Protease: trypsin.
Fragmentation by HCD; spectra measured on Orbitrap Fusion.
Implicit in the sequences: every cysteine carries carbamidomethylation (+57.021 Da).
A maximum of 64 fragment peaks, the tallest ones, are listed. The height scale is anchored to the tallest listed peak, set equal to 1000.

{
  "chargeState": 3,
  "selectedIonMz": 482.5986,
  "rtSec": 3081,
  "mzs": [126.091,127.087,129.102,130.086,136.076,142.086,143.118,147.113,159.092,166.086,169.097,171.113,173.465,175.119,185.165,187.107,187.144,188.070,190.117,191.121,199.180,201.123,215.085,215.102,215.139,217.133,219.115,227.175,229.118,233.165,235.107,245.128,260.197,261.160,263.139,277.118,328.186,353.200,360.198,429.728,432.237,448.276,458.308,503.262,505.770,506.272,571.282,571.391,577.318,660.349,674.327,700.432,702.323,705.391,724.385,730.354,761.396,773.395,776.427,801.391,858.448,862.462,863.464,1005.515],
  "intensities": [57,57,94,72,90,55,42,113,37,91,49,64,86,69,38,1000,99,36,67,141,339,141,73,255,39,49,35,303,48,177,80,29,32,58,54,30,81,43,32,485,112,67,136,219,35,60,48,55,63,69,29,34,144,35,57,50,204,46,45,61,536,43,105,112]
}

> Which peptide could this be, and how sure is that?
1) DVLLFPTMRPEK | firm, 99%

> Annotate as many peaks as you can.
y1-H2O 129.102, y1-NH3 130.086, y1 147.113, y3^2 187.107, LL-CO internal 199.180, b2 215.102, FP-CO internal 217.133, LL internal 227.175, LF-CO internal 233.165, FP internal 245.128, LF internal 261.160, b3 328.186, y7^2 429.728, y8^2 503.262, y5 660.349, y6 761.396, y7 858.448, y8 1005.515

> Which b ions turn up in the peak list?
b2 and b3.

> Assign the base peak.
The ion y3^2 gives the peak at m/z 187.107; it corresponds to the last 3 residues (PEK), charge 2+.

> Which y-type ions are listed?
y1, y3, y5, y6, y7 and y8.